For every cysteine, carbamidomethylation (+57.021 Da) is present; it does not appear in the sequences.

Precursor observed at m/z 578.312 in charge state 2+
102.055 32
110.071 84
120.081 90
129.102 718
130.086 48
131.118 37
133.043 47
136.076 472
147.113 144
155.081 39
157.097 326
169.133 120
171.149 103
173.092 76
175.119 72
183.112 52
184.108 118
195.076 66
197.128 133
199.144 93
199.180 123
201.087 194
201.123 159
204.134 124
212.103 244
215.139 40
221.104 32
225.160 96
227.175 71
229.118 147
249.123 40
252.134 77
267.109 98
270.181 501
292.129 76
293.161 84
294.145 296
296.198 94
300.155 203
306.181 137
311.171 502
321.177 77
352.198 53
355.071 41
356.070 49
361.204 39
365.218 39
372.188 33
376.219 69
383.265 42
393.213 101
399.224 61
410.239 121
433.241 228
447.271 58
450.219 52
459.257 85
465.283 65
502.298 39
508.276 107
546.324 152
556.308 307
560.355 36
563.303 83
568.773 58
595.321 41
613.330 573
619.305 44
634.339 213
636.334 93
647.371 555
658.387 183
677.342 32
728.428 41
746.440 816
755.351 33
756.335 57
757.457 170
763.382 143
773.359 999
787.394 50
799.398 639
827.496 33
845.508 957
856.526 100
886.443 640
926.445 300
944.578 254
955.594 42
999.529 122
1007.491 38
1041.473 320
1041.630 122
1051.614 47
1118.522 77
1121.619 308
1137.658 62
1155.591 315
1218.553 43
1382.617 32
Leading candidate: GVLLCGPPGTGK [99%]
Formula: C50H86N14O15S
Theoretical neutral mass: 1154.6118 Da
Intensity explained: 29%
What each peak is: a2 at 129.102, y1-NH3 at 130.086, imm. C(cam) at 133.043, y1 at 147.113, b2 at 157.097, y2 at 204.134, GPP internal at 252.134, b3 at 270.181, b4 at 383.265, y5 at 459.257, y6 at 556.308, y7-H2O at 595.321, y7 at 613.330, y8-H2O at 755.351, y8-NH3 at 756.335, y8 at 773.359, y9 at 886.443, y10 at 999.529

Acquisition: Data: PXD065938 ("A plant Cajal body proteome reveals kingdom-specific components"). In terms of species, the sample is from Nicotiana benthamiana. Conditions of this sample: material: leaf nuclear fractions and isolated Cajal bodies; extract: fluorescence-activated sorted nuclei and particles, crosslink reversed; method: label-free, Orbitrap Exploris 480, top20 HCD; pooled peak list. Peptides were generated by digestion with trypsin. Peaks come from MaxQuant's processed lists, in which most multiply charged fragments are given as 1+.